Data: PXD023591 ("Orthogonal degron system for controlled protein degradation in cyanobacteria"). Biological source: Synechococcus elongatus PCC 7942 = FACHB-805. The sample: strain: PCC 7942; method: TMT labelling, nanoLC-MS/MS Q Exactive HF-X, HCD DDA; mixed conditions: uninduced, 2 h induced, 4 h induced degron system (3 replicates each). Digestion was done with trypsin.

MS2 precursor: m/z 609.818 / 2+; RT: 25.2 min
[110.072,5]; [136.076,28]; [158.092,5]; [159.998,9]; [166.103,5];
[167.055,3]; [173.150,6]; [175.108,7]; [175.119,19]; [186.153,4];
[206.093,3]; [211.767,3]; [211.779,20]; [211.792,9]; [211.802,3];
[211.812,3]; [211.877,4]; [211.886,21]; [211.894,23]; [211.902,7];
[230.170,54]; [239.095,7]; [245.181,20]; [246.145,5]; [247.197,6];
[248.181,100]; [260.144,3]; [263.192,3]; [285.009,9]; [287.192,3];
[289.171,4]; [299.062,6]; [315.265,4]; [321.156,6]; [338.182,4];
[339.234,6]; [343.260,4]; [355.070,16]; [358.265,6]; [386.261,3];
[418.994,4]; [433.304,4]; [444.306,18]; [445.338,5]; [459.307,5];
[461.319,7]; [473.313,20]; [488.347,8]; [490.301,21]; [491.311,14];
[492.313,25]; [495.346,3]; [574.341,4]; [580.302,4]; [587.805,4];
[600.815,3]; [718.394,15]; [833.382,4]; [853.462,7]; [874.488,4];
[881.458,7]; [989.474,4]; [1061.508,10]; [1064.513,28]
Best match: (+229.16)-GVTSSGYYR
Posterior probability: 0.99
Molecular formula: C51[13C]4H84N13[15N]O17 | Calculated mass: 1217.6243 Da | Cleavages seen: 6 of 8 | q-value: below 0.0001 | Neutral mass: 1217.621 Da
Assignments:
imm. Y	136.076
y_1-NH3	158.092
y_1	175.119
tag ion	230.170
b_1	287.192
y_2-NH3	321.156
y_2	338.182
a_2	358.265
b_2	386.261
b_4	574.341
parent-H2O^2+	600.815
b_6	718.394
y_7	833.382
a_7	853.462
b_7	881.458